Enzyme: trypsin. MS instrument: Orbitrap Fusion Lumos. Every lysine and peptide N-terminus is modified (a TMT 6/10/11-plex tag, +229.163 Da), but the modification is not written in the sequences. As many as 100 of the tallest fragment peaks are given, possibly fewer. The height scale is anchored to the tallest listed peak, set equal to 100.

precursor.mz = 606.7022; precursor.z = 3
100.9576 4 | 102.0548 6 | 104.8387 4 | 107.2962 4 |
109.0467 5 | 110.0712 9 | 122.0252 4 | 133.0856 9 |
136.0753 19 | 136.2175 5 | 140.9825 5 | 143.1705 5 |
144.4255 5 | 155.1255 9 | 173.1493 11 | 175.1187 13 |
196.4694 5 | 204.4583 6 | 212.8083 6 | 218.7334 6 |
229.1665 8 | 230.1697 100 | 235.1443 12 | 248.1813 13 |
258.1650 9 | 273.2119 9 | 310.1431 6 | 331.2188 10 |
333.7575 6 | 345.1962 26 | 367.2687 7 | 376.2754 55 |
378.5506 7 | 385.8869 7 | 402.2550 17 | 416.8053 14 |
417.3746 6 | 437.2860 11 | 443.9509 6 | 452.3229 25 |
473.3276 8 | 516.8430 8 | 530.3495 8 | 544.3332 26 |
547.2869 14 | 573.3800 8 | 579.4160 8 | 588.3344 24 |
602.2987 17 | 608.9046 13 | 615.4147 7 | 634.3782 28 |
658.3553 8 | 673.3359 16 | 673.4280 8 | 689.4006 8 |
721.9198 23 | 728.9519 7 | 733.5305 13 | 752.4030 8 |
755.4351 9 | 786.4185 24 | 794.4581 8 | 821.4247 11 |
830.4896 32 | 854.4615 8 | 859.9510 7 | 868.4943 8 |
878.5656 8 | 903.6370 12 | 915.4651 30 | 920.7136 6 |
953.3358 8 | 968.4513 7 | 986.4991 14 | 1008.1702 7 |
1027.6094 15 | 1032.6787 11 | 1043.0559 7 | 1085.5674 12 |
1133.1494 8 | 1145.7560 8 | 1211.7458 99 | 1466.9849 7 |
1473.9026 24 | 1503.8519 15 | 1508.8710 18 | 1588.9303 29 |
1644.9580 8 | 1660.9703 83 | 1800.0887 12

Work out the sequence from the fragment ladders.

Precursor (3+) at m/z 606.7022: neutral mass 1817.085 Da.

Stepping through the y ions from the C-terminus, beginning from water plus a proton (19.018):
y1 376.2754: +357.2576 = K(+229.16)
y2 733.5305: +357.2551 = K(+229.16)
y4 903.6370: +170.1065 = a gap that may be A + V, or G + L/I (this step gives no order)
y5 1032.6787: +129.0417 = E
y6 1145.7560: +113.0773 = L/I
y? 1473.9026: +328.1466 = a stretch of undetermined residues
Last y ion to MH+: 344.19 = D with the terminal +229.16

The b series goes from the N-terminus, and its starting value is a proton (1.007):
b1 345.1962: +344.1889 = D with the terminal +229.16
b3 602.2987: +257.1025 = a gap that may be A + W, or E + Q (this step gives no order)
b4 673.3359: +71.0372 = A
b5 786.4185: +113.0826 = L/I
b6 915.4651: +129.0466 = E
b7 986.4991: +71.0340 = A
b8 1085.5674: +99.0683 = V
What remains between the final b ion and the whole peptide (MH+, less water)? 714.51 = maybe K(+229.16) + K(+229.16)

The steps fix D[257.1025 Da]ALEAVKK, where a mass stands for residues that they leave open. Leu and Ile weigh the same, so both are written L.

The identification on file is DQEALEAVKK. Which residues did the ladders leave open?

QE weighs 257.101, for the gap of 257.1025.
Calculated mass 1817.087 Da; observed 1817.085 Da.

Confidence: 99%
Matched peaks: [(102.0548, "immonium E"), (230.1697, "tag ion"), (345.1962, "b1"), (367.2687, "y2(2+)"), (376.2754, "y1"), (416.8053, "y3(2+)"), (452.3229, "y4(2+)"), (516.8430, "y5(2+)"), (573.3800, "y6(2+)"), (602.2987, "b3"), (608.9046, "y7(2+)"), (673.3359, "b4"), (673.4280, "y8(2+)"), (721.9198, "b9(2+)"), (733.5305, "y2"), (786.4185, "b5"), (903.6370, "y4"), (915.4651, "b6"), (986.4991, "b7"), (1032.6787, "y5"), (1085.5674, "b8"), (1145.7560, "y6"), (1473.9026, "y9")]